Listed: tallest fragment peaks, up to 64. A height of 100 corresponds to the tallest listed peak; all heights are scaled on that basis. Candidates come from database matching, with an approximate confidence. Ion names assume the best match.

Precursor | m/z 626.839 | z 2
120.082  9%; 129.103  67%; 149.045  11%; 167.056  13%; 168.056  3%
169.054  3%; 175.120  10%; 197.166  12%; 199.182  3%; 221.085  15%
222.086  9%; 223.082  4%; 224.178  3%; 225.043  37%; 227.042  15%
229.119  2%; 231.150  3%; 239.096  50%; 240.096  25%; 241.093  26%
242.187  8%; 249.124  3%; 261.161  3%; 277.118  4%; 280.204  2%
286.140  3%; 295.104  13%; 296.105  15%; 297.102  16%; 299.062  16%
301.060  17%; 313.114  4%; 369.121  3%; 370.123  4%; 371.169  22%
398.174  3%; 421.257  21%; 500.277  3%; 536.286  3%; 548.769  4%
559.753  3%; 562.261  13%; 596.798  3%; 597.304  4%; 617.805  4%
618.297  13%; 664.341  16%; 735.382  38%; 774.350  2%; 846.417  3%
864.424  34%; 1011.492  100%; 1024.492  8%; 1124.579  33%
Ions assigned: 175.120 = y1 +R | 421.257 = y3 +VF | 536.286 = y4 +D | 664.341 = y6 +GA | 735.382 = y7 +A | 864.424 = y8 +E | 1011.492 = y9 +F | 1124.579 = y10 +L | 242.187 = b2 +KL | 846.417 = y8-H2O | 224.178 = b2-H2O | 286.140 = int. ADV | 120.082 = F immonium
Top hit: KLFEAGADVFR [99%]
Mods: none; Formula: C58H89N15O16; Matched intensity: 37%; Backbone bonds with an ion: 8 of 10; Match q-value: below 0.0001; Protein match: Pyruvate kinase (pyk, Q57BD3); Residues whose order the peaks leave open: G6-A7, V9-F10

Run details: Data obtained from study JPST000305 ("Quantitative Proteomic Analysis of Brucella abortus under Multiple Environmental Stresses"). The material is from Brucella abortus. Experimental condition: strain: 104-M; material: cells. Enzyme: trypsin. Acquired on Q Exactive.